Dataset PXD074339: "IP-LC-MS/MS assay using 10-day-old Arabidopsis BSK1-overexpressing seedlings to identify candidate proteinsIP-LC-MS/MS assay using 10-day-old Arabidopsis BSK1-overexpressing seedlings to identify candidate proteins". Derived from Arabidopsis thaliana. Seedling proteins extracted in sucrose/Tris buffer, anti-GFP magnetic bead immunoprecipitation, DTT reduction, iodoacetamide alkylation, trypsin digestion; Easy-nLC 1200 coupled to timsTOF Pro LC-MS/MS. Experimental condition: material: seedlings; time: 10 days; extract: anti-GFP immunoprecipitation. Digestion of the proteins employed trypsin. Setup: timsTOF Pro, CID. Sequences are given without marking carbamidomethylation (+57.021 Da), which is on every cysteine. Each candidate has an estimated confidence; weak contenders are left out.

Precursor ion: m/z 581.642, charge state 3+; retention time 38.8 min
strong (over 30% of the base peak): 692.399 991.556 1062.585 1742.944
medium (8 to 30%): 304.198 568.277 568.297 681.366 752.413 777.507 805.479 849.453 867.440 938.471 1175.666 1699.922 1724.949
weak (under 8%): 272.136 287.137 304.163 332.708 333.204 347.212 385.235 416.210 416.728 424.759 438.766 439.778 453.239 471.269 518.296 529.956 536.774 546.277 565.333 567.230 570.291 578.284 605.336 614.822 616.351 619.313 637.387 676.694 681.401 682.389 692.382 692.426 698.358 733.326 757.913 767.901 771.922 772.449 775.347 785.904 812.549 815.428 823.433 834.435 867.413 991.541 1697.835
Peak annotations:
* 304.163 = y2 +ER
* 568.277 = y4 +TY
* 681.366 = y5 +L
* 752.413 = y6 +A
* 867.413 = y7 +D
* 938.471 = y8 +A
* 757.913 = y13^2
* 815.428 = y14^2 +D
* 692.382 = b6
* 805.479 = b7 +L
* 438.766 = b8^2 +A
* 991.541 = b9 +D
* 1062.585 = b10 +A
* 1175.666 = b11 +L
* 287.137 = y2-NH3
* 546.277 = y10-NH3^2
* 1742.944 = prec
Peptide matches:
1. IDRIHGLADALTYER, 99%
Modified residues: none; Calculated monoisotopic mass: 1741.9111 Da; Neutral mass: 1741.904 Da; Order taken from the database: R3-G6, T12-Y13, E14-R15